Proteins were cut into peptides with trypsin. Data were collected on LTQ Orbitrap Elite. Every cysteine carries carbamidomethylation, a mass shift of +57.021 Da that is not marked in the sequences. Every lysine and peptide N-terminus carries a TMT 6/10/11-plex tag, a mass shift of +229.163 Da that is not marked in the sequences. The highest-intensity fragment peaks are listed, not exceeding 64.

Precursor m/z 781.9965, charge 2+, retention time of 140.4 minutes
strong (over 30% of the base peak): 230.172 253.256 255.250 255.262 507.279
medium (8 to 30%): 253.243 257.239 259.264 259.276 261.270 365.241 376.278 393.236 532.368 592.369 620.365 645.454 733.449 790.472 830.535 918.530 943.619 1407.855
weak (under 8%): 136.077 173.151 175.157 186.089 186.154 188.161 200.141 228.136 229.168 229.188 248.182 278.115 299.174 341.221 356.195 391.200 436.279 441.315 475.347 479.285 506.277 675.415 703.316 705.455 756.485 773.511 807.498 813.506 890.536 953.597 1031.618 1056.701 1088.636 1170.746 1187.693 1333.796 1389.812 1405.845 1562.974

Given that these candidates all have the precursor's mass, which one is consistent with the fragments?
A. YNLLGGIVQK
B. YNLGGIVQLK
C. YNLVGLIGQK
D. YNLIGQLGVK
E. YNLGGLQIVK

D, YNLIGQLGVK.

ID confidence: probable, 90%
Fragment matches:
  230.17 whole tag
  507.28 b2
  620.37 b3
  592.37 a3
  376.28 y1
  830.54 y6
  532.37 y3
  393.24 b1
  733.45 b4
  918.53 b6
  645.45 y4
  365.24 a1
  790.47 b5
  943.62 y7
  479.29 a2
  475.35 y2
  890.54 a6
  1562.97 prec
  1088.64 b8
  705.46 a4
  773.51 y5
  1170.75 y9
  299.17 int IGQ
  1031.62 b7
  136.08 immonium Y
  756.49 y5-NH3
  1056.70 y8
  356.20 int GQLG
  341.22 int NLI
  813.51 y6-NH3